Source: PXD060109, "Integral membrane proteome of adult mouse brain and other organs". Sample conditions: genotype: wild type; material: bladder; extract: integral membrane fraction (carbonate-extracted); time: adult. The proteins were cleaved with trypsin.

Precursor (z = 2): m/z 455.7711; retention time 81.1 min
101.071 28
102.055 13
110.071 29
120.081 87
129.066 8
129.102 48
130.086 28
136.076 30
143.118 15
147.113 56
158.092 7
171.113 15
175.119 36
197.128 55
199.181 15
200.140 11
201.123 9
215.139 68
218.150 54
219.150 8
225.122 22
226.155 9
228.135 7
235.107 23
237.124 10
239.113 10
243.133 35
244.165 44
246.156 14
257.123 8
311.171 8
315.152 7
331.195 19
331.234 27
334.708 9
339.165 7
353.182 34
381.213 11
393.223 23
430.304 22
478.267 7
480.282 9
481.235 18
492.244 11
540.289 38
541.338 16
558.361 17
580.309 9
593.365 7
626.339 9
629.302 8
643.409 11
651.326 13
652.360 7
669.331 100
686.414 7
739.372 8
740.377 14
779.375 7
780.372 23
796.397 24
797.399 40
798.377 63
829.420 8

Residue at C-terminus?
Lysine (K)

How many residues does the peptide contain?
Number of residues: 8.

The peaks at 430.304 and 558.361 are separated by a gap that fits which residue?
Taking the difference yields 128.057, in agreement with glutamine (Q), residue mass 128.059.

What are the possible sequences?
(pyro)-QLQQVIAK [0.99]

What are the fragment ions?
147.113: y1 +K | 218.150: y2 +A | 331.234: y3 +I | 430.304: y4 +V | 558.361: y5 +Q | 686.414: y6 +Q | 225.122: b2 +(pyro)-QL | 353.182: b3 +Q | 481.235: b4 +Q | 580.309: b5 +V | 129.102: y1-H2O | 130.086: y1-NH3 | 200.140: y2-H2O | 201.123: y2-NH3 | 541.338: y5-NH3 | 197.128: a2 | 101.071: immonium Q
Apparently also in the isolation window: LEEFFAR [z=2] - 175.119: y1 | 243.133: b2 | 246.156: y2 | 393.223: y3 | 540.289: y4 | 669.331: y5 | 798.377: y6